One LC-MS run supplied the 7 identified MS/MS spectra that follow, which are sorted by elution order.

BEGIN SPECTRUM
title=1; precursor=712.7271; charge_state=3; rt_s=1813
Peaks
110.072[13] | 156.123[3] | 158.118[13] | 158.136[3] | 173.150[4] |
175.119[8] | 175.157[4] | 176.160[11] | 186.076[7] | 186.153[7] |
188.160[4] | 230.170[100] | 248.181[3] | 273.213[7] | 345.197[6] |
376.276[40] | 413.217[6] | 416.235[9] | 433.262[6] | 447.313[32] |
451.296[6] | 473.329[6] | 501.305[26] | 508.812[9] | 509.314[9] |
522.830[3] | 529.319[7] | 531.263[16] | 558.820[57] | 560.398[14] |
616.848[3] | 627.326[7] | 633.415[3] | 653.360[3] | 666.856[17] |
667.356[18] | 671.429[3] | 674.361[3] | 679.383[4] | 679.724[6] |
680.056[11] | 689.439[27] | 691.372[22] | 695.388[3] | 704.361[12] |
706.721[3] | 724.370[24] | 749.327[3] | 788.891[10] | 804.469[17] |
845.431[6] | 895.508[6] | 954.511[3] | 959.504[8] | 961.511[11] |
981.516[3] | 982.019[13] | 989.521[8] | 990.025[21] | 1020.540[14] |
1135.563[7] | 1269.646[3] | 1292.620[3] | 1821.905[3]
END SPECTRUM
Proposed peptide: (+229.16)-AK(+100.02)K(+229.16)DDTDDEIAK(+229.16)
Conf.: 0.90
Other candidates: none
Modifications: a TMT 6/10/11-plex tag on the N-terminus, succinylation on K2, a TMT 6/10/11-plex tag on K3 and a TMT 6/10/11-plex tag on K12
Mass error: +1.3 ppm
Share of listed intensity explained: 57%
Bond coverage: 8 of 11
Protein: Calnexin (Canx, P35564)
Protein positions: 89-100
Species: Mus musculus
Assignments: cleaved tag at 230.170, b5^2 at 558.820, y1 at 376.276, y2 at 447.313, y4 at 689.439, b4^2 at 501.305, b8^2 at 724.370, b7^2 iso1 at 667.356, y5 at 804.469, b7^2 at 666.856, y7 at 1020.540, y3 at 560.398, b9^2 at 788.891, a1 at 273.213, b2 at 529.319, y8 at 1135.563, b10^2 at 845.431, p-H2O^3 at 706.721, y4-H2O at 671.429

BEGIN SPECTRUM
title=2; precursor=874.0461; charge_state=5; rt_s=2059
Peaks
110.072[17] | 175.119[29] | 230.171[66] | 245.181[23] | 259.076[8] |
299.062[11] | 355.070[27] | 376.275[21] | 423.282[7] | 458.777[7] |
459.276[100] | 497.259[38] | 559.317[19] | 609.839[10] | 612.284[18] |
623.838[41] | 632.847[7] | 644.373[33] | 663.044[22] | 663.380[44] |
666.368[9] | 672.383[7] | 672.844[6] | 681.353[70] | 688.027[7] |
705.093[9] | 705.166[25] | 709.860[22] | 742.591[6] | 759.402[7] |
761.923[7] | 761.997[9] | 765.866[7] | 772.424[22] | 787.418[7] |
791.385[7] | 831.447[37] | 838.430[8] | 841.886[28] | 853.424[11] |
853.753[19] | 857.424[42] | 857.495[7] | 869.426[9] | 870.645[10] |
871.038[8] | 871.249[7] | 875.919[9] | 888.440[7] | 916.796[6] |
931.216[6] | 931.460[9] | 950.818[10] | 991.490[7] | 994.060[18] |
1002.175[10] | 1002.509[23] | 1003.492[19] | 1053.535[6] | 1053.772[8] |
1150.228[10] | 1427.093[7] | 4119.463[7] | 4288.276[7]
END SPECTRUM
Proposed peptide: (+229.16)-QK(+229.16)SDAEEDGVTGSQDEEDSK(+229.16)PK(+229.16)AEEDEILNR at M+1
Conf.: 0.90
Other candidates: none
Modifications: a TMT 6/10/11-plex tag on the N-terminus, a TMT 6/10/11-plex tag on K2, a TMT 6/10/11-plex tag on K20 and a TMT 6/10/11-plex tag on K22
Share of listed intensity explained: 50%
Bond coverage: 12 of 30
Protein: Calnexin (Canx, P35564)
Protein positions: 551-581
Species: Mus musculus
Assignments: b4^2 at 459.276, b8^2 at 681.353, cleaved tag at 230.171, y13^3 iso1 at 663.380, b7^2 at 623.838, y5 at 644.373, y1 at 175.119, y23^3 iso1 at 1002.509, b9^2 at 709.860, y13^3 at 663.044, b6^2 at 559.317, b15^2 at 1003.492, y13^2 at 994.060, y23^3 at 1002.175, y27^3 at 1150.228, b12^2 at 838.430, y16^3 at 787.418, y7 at 888.440, y6 at 759.402, b8-NH3^2 at 672.844

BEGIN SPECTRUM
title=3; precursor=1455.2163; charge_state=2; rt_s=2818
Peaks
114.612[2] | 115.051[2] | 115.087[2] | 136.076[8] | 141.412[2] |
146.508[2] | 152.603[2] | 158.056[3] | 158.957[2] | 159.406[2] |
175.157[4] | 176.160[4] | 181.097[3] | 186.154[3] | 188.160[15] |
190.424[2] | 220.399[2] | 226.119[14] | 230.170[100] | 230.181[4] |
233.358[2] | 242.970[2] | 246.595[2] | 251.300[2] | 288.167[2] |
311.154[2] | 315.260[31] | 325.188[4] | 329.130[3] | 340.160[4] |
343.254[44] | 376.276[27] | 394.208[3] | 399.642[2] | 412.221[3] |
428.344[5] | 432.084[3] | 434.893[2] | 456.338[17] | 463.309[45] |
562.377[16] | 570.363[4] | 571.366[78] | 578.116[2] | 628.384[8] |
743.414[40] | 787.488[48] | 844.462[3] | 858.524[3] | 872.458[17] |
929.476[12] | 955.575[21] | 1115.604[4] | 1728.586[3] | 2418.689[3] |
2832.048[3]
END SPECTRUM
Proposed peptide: (+229.16)-LLDGDEGPNTGGM(+15.99)GAYC(+57.02)PAPQVSK(+229.16) at M+1
Conf.: 0.90
Other candidates: (+229.16)-LLDGDEGP(+15.99)NTGGMGAYC(+57.02)PAPQVSK(+229.16) at M+1 (prob. 0.10)
These differ only in where the modification sits.
Modifications: a TMT 6/10/11-plex tag on the N-terminus, oxidation on M13, carbamidomethylation on C17 and a TMT 6/10/11-plex tag on K24
Share of listed intensity explained: 85%
Bond coverage: 14 of 23
Protein: Trifunctional purine biosynthetic protein adenosine-3 (Gart, Q64737)
Protein positions: 221-244
Species: Mus musculus
Assignments under the best match: cleaved tag at 230.170, b3 at 571.366, y5 at 787.488, y2 at 463.309, b1 at 343.254, b5 at 743.414, a1 at 315.260, y1 at 376.276, y7 at 955.575, b2 at 456.338, b6 at 872.458, y3 at 562.377, internal PQ at 226.119, b7 at 929.476, imm Y at 136.076, b4 at 628.384, a2 at 428.344, internal PQV at 325.188, y8 at 1115.604, y6 at 858.524, a6 at 844.462, internal PAPQ at 394.208, internal C(+57.02)PA at 329.130, internal PQVS at 412.221, internal GG at 115.051

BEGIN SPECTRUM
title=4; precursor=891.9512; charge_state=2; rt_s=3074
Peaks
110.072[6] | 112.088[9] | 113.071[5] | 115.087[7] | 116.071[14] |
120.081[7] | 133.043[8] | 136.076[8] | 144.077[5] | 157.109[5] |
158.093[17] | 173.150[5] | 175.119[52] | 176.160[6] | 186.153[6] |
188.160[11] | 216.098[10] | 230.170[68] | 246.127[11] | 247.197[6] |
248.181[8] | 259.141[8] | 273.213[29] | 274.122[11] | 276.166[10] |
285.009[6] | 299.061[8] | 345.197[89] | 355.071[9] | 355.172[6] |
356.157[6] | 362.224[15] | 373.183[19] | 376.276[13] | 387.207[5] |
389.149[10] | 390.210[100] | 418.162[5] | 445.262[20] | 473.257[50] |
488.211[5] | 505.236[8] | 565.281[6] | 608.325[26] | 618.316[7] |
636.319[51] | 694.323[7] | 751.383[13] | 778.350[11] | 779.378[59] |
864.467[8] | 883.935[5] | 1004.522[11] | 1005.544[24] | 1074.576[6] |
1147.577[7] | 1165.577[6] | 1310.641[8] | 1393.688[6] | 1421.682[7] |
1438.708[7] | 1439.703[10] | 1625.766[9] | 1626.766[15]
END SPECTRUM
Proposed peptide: (+229.16)-DQYE(+14.02)LLC(+57.02)LDNTR
Conf.: 0.90
Other candidates: none
Modifications: a TMT 6/10/11-plex tag on the N-terminus, methylation on E4 and carbamidomethylation on C7
Mass error: +3.2 ppm
Share of listed intensity explained: 76%
Bond coverage: 10 of 11
Protein: Serotransferrin (Tf, Q921I1)
Protein positions: 240-251
Species: Mus musculus
Assignments: y3 at 390.210, b1 at 345.197, cleaved tag at 230.170, b4 at 779.378, y1 at 175.119, b3 at 636.319, b2 at 473.257, a3 at 608.325, b6 at 1005.544, a2 at 445.262, y3-NH3 at 373.183, y1-NH3 at 158.093, a4 at 751.383, y8 at 1004.522, internal LC(+57.02) at 274.122, y6 at 778.350, internal LC(+57.02)-CO at 246.127, internal C(+57.02)LD at 389.149, y2 at 276.166, y11 iso1 at 1439.703, internal NT at 216.098, imm R-NH3 at 112.088, imm C(cam) at 133.043, y10 at 1310.641, imm Y at 136.076, y2-NH3 at 259.141, y4 at 505.236, y11 at 1438.708, y9 at 1147.577, y11-NH3 at 1421.682, y5 at 618.316, b9 at 1393.688, b7 at 1165.577, y1-H2O at 157.109, internal LLC(+57.02) at 387.207, y4-NH3 at 488.211

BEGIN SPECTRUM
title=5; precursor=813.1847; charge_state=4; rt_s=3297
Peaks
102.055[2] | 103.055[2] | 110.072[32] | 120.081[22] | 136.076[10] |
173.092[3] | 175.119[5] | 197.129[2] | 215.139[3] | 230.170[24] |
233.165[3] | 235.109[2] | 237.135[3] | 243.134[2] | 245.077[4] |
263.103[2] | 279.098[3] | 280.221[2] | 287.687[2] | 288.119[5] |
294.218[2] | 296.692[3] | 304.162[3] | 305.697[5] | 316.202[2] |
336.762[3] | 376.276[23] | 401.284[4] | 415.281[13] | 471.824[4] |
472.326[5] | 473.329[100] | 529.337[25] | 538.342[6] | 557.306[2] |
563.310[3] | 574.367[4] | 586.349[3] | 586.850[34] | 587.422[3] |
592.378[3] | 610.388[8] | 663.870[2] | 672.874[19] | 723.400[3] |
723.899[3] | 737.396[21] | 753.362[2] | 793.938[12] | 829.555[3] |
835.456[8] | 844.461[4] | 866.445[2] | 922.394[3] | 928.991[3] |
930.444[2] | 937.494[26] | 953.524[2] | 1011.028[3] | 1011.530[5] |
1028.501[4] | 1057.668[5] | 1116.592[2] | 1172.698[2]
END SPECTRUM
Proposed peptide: (+229.16)-K(+229.16)IEIDN(+0.98)GDELTADFLYDEVHPK(+229.16)
Conf.: 0.99
Other candidates: none
Modifications: a TMT 6/10/11-plex tag on the N-terminus, a TMT 6/10/11-plex tag on K1, deamidation on N6 and a TMT 6/10/11-plex tag on K22
Mass error: +1.1 ppm
Share of listed intensity explained: 86%
Bond coverage: 16 of 21
Protein: Twinfilin-1 (Twf1, Q91YR1)
Protein positions: 294-315
Species: Mus musculus
Assignments: y2 at 473.329, b6^2 at 586.850, imm H at 110.072, b13^2 at 937.494, b5^2 at 529.337, cleaved tag at 230.170, y1 at 376.276, imm F at 120.081, b9^2 at 737.396, b8^2 at 672.874, b3^2 at 415.281, b10^2 at 793.938, imm Y at 136.076, b11-H2O^2 at 835.456, y3 at 610.388, b14^2 iso1 at 1011.530, y3^2 at 305.697, internal TAD at 288.119, b5 at 1057.668, internal DE at 245.077, b4^2 at 471.824, b11^2 at 844.461, internal YD at 279.098, b14^2 at 1011.028, y3-H2O at 592.378, b3 at 829.555, internal VH at 237.135, b1 at 587.422, internal TA at 173.092, internal LT at 215.139, y6 at 953.524, internal LT-H2O at 197.129, internal IE at 243.134, imm E at 102.055, b8-H2O^2 at 663.870, y7 at 1116.592, b6 at 1172.698, b1^2 at 294.218, internal DF-CO at 235.109, internal DF at 263.103

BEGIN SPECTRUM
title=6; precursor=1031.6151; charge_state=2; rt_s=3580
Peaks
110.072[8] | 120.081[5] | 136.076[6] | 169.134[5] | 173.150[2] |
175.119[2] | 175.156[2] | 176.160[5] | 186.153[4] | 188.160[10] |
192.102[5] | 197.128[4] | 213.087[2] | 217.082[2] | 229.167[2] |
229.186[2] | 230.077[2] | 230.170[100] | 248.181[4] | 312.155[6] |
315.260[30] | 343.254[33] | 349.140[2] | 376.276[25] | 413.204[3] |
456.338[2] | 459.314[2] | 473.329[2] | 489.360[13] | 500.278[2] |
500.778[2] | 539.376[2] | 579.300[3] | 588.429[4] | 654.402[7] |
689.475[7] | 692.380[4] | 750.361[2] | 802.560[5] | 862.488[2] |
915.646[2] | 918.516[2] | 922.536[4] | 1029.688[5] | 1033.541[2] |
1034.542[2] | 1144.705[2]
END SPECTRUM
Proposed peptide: (+229.16)-IPVDTYN(+0.98)NILTVLK(+229.16)
Conf.: 0.99
Other candidates: none
Modifications: a TMT 6/10/11-plex tag on the N-terminus, deamidation on N7 and a TMT 6/10/11-plex tag on K14
Mass error: +1.4 ppm
Share of listed intensity explained: 77%
Bond coverage: 11 of 13
Protein: Vacuolar protein sorting-associated protein 35 (Vps35, Q9EQH3)
Protein positions: 404-417
Species: Mus musculus
Assignments: cleaved tag at 230.170, b1 at 343.254, a1 at 315.260, y1 at 376.276, y2 at 489.360, y4 at 689.475, b4 at 654.402, imm Y at 136.076, internal PVD at 312.155, y7 at 1029.688, y5 at 802.560, internal PV-CO at 169.134, y3 at 588.429, internal PV at 197.128, internal PVDT at 413.204, b7 iso1 at 1034.542, internal N(+0.98)N at 230.077, y8 at 1144.705, b3 at 539.376, y6 at 915.646, b7 at 1033.541, internal DT at 217.082, b6 at 918.516

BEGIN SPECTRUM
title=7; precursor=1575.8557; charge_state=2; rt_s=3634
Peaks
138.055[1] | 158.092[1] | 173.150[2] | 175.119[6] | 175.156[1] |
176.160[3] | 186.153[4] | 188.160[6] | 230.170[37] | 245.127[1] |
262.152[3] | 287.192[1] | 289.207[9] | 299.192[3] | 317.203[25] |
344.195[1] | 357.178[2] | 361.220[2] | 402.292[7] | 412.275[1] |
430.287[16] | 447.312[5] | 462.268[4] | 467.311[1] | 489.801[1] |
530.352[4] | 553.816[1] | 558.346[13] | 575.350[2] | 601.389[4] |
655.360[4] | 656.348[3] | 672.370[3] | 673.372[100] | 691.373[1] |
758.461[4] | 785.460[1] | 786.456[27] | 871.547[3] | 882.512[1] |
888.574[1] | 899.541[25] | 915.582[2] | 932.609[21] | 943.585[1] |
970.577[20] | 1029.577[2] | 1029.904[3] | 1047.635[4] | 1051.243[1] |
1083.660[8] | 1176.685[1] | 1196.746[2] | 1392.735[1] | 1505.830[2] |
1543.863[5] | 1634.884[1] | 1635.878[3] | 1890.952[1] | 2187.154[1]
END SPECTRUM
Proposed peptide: (+229.16)-SLQDIIAILGM(+15.99)DELSEEDK(+229.16)LTVSR at M+1
Conf.: 0.99
Other candidates: none
Modifications: a TMT 6/10/11-plex tag on the N-terminus, oxidation on M11 and a TMT 6/10/11-plex tag on K19
Share of listed intensity explained: 87%
Bond coverage: 19 of 23
Protein: ATP synthase F(1) complex catalytic subunit beta, mitochondrial (Atp5f1b, P56480)
Protein positions: 433-456
Species: Mus musculus
Assignments: b4 at 673.372, cleaved tag at 230.170, b5 at 786.456, b1 at 317.203, b6 at 899.541, y6 at 932.609, b7 at 970.577, b2 at 430.287, b3 at 558.346, a1 at 289.207, b8 at 1083.660, a2 at 402.292, y1 at 175.119, a3 at 530.352, y4 at 462.268, a5 at 758.461, y7 at 1047.635, b4-H2O at 655.360, y2 at 262.152, a6 at 871.547, y12 iso1 at 1635.878, b4-NH3 at 656.348, y3 at 361.220, y11 at 1505.830, internal LQD at 357.178, y5 at 575.350, y6-NH3 at 915.582, b9 at 1196.746, b2-H2O at 412.275, y2-NH3 at 245.127, y1-NH3 at 158.092, y3-NH3 at 344.195, b6-NH3 at 882.512, y8 at 1176.685, y12 at 1634.884

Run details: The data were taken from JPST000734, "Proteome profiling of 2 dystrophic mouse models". Material from Mus musculus was analysed. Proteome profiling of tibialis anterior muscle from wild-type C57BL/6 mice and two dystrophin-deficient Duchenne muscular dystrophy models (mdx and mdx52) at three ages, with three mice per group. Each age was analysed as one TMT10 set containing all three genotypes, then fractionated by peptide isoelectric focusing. Recorded for this sample: strain: C57BL/6 background; material: tibialis anterior muscle; health: mixed: healthy and Duchenne muscular dystrophy models; multiplexed genotypes: wild type, mdx, mdx52 (3 mice each); fraction: IEF fraction 17. Digest: trypsin. The fragmentation method was HCD, and the measurements were made on Q Exactive.